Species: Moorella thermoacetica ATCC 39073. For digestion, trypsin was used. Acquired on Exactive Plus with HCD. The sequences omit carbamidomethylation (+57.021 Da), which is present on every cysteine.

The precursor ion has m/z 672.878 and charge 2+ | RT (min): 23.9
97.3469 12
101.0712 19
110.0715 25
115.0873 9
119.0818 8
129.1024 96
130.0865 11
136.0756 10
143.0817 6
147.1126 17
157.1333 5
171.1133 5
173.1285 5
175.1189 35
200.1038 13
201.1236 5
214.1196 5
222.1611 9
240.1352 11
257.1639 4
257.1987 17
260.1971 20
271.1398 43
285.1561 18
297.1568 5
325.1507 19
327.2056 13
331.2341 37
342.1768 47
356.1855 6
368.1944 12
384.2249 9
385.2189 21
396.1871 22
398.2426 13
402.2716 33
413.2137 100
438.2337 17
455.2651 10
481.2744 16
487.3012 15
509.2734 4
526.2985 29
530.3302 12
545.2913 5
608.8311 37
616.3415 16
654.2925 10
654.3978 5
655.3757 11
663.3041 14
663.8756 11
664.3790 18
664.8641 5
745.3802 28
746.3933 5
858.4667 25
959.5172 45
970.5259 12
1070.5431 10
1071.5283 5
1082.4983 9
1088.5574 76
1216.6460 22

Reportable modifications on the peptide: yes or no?
None to report.

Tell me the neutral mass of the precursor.
A neutral mass of 1343.741 Da follows from (m/z − 1.00728) × 2.

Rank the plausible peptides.
KKETIEEVVNR
Certainty: very high

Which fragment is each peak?
175.1189 = y1; 257.1987 = b2; 487.3012 = y4; 608.8311 = y10^2+; 616.3415 = y5; 663.8756 = p-H2O^2+; 664.3790 = p-H2O^2+ iso1; 745.3802 = y6; 858.4667 = b7; 959.5172 = y8; 1070.5431 = y9-H2O; 1071.5283 = y9-NH3; 1088.5574 = y9; 1216.6460 = y10